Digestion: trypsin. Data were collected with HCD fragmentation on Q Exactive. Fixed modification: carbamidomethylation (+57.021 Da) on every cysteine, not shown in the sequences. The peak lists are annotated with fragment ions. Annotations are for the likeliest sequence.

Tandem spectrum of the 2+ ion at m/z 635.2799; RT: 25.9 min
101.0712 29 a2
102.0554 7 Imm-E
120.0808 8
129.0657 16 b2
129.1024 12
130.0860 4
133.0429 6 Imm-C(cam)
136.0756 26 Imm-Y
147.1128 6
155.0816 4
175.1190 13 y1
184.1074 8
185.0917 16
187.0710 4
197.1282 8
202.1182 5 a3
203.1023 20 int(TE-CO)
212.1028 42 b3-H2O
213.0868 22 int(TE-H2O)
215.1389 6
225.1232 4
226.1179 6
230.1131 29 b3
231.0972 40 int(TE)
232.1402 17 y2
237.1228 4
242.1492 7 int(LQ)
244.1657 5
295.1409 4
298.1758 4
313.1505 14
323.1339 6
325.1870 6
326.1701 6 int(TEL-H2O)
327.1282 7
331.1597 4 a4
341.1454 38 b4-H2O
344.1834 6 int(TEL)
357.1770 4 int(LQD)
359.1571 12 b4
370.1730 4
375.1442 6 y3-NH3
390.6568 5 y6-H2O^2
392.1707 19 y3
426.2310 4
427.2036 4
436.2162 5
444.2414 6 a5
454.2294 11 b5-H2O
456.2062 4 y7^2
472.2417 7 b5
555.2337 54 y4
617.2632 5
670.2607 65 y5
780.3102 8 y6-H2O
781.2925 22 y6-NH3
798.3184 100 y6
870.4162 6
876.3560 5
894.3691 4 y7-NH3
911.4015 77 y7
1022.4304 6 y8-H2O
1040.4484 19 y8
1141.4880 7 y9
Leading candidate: GATELQDYCGR
Match confidence: 99%
Not ruled out: none in contention
Mods: only the fixed ones
Theoretical neutral mass: 1268.5456 Da
Intensity explained: 82%
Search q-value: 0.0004
Precursor neutral mass: 1268.545 Da
Order not shown by the fragments: G1-A2